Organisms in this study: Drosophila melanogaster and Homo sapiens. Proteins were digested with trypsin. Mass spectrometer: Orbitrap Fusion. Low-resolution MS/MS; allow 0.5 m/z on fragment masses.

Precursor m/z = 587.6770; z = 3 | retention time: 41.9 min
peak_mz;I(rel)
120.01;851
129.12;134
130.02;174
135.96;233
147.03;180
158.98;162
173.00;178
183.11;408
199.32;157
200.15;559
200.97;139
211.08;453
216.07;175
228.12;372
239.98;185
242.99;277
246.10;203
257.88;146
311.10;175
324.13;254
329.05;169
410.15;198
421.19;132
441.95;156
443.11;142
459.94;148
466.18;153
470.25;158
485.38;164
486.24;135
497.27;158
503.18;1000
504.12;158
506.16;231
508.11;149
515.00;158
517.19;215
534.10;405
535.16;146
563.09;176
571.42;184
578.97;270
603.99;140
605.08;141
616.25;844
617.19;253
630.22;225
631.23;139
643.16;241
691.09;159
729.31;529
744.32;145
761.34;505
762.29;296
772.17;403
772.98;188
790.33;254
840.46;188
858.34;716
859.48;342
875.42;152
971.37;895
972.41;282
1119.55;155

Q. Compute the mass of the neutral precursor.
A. Computed: 1760.009 Da. Method: (m/z − 1.00728) × 3.

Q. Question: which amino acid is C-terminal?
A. Lysine, i.e. K.

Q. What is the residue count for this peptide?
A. Residue count: 16.

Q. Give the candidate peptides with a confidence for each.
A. NLTVSQFLEILGTVVK
Posterior probability: 0.99
Runners-up: none found

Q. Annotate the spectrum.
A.
147.03: y1
246.10: y2
173.00: y3^2
503.18: y5
616.25: y6
729.31: y7
858.34: y8
971.37: y9
329.05: b3
515.00: b5
643.16: b6
790.33: b7
630.22: b11^2
311.10: b3-H2O
410.15: b4-H2O
772.17: b7-H2O
228.12: b2 or y2-H2O
120.01: imm. F
504.12: y5 M+1
617.19: y6 M+1
772.98: b7-H2O M+1
859.48: y8 M+1
972.41: y9 M+1